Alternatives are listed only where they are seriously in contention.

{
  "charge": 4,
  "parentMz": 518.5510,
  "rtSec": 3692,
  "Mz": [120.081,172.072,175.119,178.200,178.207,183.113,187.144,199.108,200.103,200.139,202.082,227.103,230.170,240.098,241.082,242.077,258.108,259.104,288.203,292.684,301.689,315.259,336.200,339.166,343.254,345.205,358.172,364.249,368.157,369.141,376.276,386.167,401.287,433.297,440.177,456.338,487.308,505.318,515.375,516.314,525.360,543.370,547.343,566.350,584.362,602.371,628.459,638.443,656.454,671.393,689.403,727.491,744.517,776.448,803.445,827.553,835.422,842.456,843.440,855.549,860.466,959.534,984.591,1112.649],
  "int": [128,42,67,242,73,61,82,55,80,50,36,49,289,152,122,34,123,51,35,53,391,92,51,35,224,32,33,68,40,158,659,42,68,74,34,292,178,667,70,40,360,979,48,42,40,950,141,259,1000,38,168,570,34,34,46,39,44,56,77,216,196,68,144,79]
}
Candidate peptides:
* [+229.1629]-ILSLAQEQVGNSPEK[+229.1629] (confidence 0.99)
Molecular formula: C85[13C]8H157N21[15N]2O29; Cleavages seen: 14 of 14; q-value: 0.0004; Precursor neutral mass: 2070.175 Da; Order not fixed by the main ion series: none
Matched peaks:
- y1, 376.276
- y2, 505.318
- y3, 602.371
- y3 2+, 301.689
- y4, 689.403
- y4 2+, 345.205
- y5, 803.445
- y6, 860.466
- y7, 959.534
- b1, 343.254
- b2, 456.338
- b3, 543.370
- b4, 656.454
- b5, 727.491
- b6, 855.549
- b7, 984.591
- b8, 1112.649
- y2-H2O, 487.308
- y3-H2O, 584.362
- y3-H2O 2+, 292.684
- y4-H2O, 671.393
- y4-H2O 2+, 336.200
- y6-H2O, 842.456
- y6-NH3, 843.440
- b3-H2O, 525.360
- b4-H2O, 638.443
- a1, 315.259
- a3, 515.375
- a4, 628.459
- a6, 827.553
- int(GN), 172.072
- int(PE-CO), 199.108
- int(AQ), 200.103
- int(NS), 202.082
- int(PE), 227.103
- int(QE-H2O), 240.098
- int(QE), 258.108
- int(GNS), 259.104
- int(VGNS), 358.172
- int(QEQ-H2O), 368.157
- int(QEQ), 386.167
- cleaved tag, 230.170

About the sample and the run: Organism: Mus musculus. The enzyme used for digestion was trypsin. Spectra from Orbitrap Fusion Lumos, fragmentation method HCD.